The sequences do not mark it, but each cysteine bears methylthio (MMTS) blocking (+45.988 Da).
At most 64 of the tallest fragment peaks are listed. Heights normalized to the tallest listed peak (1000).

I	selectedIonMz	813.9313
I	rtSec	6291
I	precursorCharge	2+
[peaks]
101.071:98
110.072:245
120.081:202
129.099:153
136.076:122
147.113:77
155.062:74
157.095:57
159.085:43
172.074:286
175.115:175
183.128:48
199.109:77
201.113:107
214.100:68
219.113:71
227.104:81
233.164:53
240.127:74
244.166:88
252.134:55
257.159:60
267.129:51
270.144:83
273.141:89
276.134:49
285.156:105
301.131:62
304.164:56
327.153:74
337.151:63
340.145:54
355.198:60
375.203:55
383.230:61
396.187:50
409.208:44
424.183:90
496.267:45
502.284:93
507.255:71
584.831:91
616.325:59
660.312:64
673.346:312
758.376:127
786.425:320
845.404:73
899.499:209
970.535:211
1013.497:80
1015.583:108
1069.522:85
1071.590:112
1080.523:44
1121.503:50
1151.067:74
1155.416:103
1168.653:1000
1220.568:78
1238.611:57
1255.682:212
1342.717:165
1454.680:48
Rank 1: GNLSSPTAILGNPMVR, secure
PTMs: none
Calculated mass: 1625.8559 Da
Order taken from the database: G1-N2, T7-I9, P13-R16
Matched peaks:
172.074	b(2)
199.109	internal PT
252.134	internal PTA-18
257.159	a(3)
270.144	internal PTA
285.156	b(3)
383.230	internal PTAI
502.284	y(4)
584.831	y(11)^2
616.325	y(5)
673.346	y(6)
786.425	y(7)
1071.590	y(10)
1168.653	y(11)
1255.682	y(12)
1342.717	y(13)

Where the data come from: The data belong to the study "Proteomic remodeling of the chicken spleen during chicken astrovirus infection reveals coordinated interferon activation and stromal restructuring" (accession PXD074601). Taxon: Gallus gallus. The study asks how chicken astrovirus infection, linked to white chick syndrome, changes the spleen proteome. Twenty-one-day-old specific-pathogen-free White Leghorn chickens were orally infected with the virus or given PBS, and spleens taken 4 days later were compared by label-free quantitative proteomics and integrated with earlier RNA-seq data. Conditions of this sample: strain: specific-pathogen-free White Leghorn; material: spleen; time: 4 days post-infection. The protease here was trypsin. These spectra were measured on Q Exactive.